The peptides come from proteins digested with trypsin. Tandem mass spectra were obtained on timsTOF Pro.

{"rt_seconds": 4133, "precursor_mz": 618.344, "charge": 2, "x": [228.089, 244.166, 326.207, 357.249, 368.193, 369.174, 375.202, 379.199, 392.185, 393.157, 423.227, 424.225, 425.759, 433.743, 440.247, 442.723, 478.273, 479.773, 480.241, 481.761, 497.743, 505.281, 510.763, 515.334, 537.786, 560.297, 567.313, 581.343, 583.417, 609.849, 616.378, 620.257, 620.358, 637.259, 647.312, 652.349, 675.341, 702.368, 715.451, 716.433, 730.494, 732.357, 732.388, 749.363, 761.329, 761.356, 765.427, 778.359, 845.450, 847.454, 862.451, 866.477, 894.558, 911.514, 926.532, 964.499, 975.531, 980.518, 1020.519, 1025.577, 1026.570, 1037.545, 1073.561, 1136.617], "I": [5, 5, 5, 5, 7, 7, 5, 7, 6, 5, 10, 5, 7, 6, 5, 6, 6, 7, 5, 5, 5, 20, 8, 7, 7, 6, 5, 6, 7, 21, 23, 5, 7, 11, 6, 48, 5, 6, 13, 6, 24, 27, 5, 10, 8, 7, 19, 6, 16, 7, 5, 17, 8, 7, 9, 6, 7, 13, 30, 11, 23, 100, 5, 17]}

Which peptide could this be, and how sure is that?
* VVGNTLFNMLK: secure, 99%

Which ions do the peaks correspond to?
1037.545 (y9); 652.349 (y5); 1020.519 (y9-NH3); 505.281 (y4); 765.427 (y6); 1136.617 (y10); 866.477 (y7); 845.450 (b8); 980.518 (y8); 510.763 (y9-NH3 2+); 560.297 (y10-NH3 2+); 433.743 (y7 2+); 481.761 (y8-H2O 2+); 567.313 (b6-NH3); 375.202 (LFN internal); 393.157 (FNM internal)

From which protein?
Spliceosome-associated protein CWC27 homolog (XAT740_LOCUS26714, A0A815AHX6, Adineta ricciae), residues 133 to 143 (shared; other genes: 2).

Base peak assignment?
The ion y9 gives the peak at m/z 1037.545; it corresponds to the last 9 residues (GNTLFNMLK), charge 1+.